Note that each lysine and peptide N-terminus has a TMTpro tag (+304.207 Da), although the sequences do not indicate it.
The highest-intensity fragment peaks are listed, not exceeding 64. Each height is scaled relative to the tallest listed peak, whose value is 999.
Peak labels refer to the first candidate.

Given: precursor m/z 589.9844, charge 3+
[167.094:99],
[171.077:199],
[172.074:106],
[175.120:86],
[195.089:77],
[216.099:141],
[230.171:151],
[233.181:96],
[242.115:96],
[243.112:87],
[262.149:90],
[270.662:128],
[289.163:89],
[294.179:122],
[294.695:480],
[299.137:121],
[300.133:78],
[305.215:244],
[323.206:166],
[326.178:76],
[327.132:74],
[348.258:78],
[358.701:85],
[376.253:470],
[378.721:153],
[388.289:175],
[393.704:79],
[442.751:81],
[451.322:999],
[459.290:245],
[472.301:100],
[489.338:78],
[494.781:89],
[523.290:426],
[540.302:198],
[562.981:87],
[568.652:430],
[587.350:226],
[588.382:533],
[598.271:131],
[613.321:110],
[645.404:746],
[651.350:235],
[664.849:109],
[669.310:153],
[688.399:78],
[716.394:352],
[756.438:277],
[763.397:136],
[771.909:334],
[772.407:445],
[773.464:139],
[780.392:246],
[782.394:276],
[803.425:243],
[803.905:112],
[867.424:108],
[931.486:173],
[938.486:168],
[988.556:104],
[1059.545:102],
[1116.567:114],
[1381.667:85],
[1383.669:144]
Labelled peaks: 451.32 (y1), 645.40 (y3), 588.38 (y2), 294.70 (y2²⁺), 376.25 (b1), 568.65 (precursor-CH4SO³⁺), 523.29 (b2), 716.39 (b4-CH4SO), 756.44 (y4-NH3), 780.39 (b4), 459.29 (b2-CH4SO), 305.22 (cleaved tag), 803.43 (b5-CH4SO), 651.35 (b3), 587.35 (b3-CH4SO), 931.49 (b6-CH4SO), 323.21 (y3²⁺), 378.72 (y4-NH3²⁺), 216.10 (internal SQ), 773.46 (y4), 1116.57 (b8-CH4SO), 867.42 (b5), 988.56 (y6), 1059.55 (b7-CH4SO), 167.09 (internal GH-CO), 494.78 (y6²⁺), 442.75 (y5-NH3²⁺), 348.26 (a1), 195.09 (internal GH)
Assignment: AM(+15.99)QESQQGHK (prob. 0.99)
Modifications: oxidation on M2
Error: +4.7 ppm
Share of listed intensity explained: 62%
Bonds covered: 9 of 9
Protein's organism: Mus musculus
Neutral mass: 1766.931 Da

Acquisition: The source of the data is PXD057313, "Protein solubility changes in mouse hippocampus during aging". Organism(s): Mus musculus. Recorded for this sample: run type: fraction series; material: hippocampus; fraction: 40. Proteins were cut into peptides with trypsin. How were the spectra acquired? On Orbitrap Exploris 480, using HCD.